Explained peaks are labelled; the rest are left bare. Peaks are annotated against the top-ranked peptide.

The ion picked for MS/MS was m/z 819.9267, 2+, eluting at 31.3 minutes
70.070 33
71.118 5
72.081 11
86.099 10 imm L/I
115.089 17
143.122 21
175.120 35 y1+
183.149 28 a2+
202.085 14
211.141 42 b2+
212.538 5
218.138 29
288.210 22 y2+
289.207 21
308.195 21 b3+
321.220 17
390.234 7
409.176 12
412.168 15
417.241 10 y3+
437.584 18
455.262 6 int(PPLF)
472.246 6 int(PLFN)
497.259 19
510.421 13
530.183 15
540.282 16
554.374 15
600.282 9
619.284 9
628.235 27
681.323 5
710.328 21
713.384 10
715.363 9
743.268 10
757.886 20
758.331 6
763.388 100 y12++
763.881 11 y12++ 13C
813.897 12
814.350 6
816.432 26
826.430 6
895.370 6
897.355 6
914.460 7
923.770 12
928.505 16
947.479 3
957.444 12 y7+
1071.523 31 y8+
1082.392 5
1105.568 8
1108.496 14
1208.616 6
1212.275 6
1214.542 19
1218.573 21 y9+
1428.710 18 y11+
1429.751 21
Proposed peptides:
1. LPPLFNFTEYELR	99%
Mods: none
Elemental formula: C79H115N17O21
Theoretical neutral mass: 1637.8453 Da
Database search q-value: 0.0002
Protein's organism: Apis mellifera
Order taken from the database: F7-Y10

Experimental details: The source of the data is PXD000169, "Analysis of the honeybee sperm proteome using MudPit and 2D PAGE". Sample: Apis mellifera. The study catalogues the proteins of honeybee sperm. Sperm was separated from seminal fluid of pooled ejaculates from sexually mature males and analysed by 2D PAGE with LC-MS of spots and by gel-free MudPIT. Conditions of this sample: material: sperm; time: adult male, 2-3 weeks after emergence; method: MudPIT, strong cation exchange then C18, Agilent QTOF. Proteins were digested with trypsin.